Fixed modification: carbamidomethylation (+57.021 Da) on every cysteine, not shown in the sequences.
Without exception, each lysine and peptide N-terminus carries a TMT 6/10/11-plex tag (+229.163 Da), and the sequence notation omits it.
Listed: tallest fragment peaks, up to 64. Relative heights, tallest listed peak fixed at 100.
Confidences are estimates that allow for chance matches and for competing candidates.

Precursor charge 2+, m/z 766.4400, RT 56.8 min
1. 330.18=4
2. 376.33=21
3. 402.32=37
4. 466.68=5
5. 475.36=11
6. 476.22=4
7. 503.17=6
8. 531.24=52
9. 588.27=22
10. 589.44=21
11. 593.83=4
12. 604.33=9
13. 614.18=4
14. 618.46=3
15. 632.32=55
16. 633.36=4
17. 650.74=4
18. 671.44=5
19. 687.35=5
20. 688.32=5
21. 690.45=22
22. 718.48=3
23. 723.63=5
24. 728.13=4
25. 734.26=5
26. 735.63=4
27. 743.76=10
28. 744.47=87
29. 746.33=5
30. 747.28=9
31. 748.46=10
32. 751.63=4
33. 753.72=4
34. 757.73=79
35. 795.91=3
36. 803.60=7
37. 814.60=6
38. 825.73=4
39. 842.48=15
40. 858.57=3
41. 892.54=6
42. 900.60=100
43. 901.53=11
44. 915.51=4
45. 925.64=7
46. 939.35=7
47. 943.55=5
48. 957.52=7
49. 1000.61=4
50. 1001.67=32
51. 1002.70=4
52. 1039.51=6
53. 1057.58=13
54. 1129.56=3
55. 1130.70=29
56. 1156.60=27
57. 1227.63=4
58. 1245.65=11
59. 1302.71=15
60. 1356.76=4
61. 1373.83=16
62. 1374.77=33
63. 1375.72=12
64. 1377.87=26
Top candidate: GDETPLTNVK (almost certain)
Modified residues: only the fixed ones
Precursor error: -0.3 ppm
Matched intensity: 62%
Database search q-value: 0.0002
Neutral mass: 1530.865 Da
Residues the ladder does not order: none
Annotation:
m/z 376.33: y1
m/z 475.36: y2
m/z 589.44: y3
m/z 690.45: y4
m/z 803.60: y5
m/z 900.60: y6
m/z 1001.67: y7
m/z 1130.70: y8
m/z 1245.65: y9
m/z 531.24: b3
m/z 632.32: b4
m/z 842.48: b6
m/z 943.55: b7
m/z 1057.58: b8
m/z 1156.60: b9
m/z 1227.63: y9-18
m/z 925.64: b7-18
m/z 1039.51: b8-18
m/z 604.33: a4
m/z 915.51: a7
m/z 402.32: b2 or y5^2+
m/z 757.73: parent-18^2+
m/z 476.22: y2 isotope
m/z 633.36: b4 isotope
m/z 901.53: y6 isotope
m/z 1002.70: y7 isotope

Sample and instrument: Species: Homo sapiens. Experimental condition: fraction: 17. The proteins had been digested by trypsin. Spectra from Orbitrap Fusion Lumos, fragmentation method CID. Low-resolution MS/MS; allow 0.5 m/z on fragment masses.